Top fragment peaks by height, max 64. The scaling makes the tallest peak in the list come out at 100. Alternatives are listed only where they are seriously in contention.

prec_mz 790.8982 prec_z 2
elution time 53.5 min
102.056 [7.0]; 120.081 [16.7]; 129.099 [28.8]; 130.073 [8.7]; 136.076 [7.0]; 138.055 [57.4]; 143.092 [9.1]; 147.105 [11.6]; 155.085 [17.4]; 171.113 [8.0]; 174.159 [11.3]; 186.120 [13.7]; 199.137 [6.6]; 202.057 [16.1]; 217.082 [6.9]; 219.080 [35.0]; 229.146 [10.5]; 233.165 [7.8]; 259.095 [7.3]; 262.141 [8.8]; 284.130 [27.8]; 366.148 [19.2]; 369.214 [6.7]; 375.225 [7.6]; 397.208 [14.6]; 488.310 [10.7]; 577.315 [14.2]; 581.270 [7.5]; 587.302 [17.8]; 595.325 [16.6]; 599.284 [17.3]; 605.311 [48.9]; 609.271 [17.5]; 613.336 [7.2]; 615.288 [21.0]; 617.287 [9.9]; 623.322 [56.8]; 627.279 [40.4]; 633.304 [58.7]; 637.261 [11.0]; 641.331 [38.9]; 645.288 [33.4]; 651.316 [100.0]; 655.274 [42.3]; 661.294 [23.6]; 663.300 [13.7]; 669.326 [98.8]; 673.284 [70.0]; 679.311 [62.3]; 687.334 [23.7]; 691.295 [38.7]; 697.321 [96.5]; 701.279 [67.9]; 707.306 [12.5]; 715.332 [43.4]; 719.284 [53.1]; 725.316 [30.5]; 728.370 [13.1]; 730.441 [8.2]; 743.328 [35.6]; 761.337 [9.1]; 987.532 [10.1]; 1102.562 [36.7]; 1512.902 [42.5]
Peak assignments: 262.141 = y2+; 375.225 = y3+; 488.310 = y4+; 730.441 = y6+; 987.532 = y8+; 1102.562 = y9+; 219.080 = b2+; 366.148 = b3+; 102.056 = immonium E; 120.081 = immonium F
Likeliest peptide: AM(+15.99)FIDEQLELLDK
Confidence: 0.90
Other contenders: nothing close
Modified residues: oxidation on M2; Error: +0.9 ppm; Explained intensity: 9%; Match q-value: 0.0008; Termini: one end was not made by the enzyme

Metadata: The protease used was trypsin.